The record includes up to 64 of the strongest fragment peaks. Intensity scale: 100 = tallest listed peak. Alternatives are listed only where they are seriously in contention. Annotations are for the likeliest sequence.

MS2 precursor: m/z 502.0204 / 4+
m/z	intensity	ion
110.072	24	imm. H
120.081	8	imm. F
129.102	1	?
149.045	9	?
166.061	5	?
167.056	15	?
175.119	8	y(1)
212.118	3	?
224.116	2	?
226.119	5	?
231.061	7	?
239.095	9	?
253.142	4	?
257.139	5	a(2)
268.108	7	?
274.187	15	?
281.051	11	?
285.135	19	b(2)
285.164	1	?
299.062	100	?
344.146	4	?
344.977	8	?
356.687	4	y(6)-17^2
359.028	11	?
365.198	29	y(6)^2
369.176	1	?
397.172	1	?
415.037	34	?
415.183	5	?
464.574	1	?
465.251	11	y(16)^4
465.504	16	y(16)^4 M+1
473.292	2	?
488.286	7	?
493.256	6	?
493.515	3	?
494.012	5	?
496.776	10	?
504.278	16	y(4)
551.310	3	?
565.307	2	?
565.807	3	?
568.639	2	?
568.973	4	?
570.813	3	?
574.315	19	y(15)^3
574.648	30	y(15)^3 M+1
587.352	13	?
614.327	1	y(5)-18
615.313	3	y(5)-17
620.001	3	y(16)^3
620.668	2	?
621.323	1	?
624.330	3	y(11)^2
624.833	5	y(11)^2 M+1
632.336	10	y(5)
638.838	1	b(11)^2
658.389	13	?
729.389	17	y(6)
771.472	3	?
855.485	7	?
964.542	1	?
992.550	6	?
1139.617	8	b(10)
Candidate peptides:
* FHGLRFPAVNHPQSLER (99%)
Molecular formula: C91H137N29O23
From protein: Cyclin-dependent kinase-like 5 (CDKL5, O76039)
Residues: 244-260
Protein's organism: Homo sapiens
Order not shown by the fragments: G3-F6, P7-N10, S14-E16

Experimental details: This one is from Homo sapiens. The proteins underwent trypsin digestion. Fragmentation mode: HCD.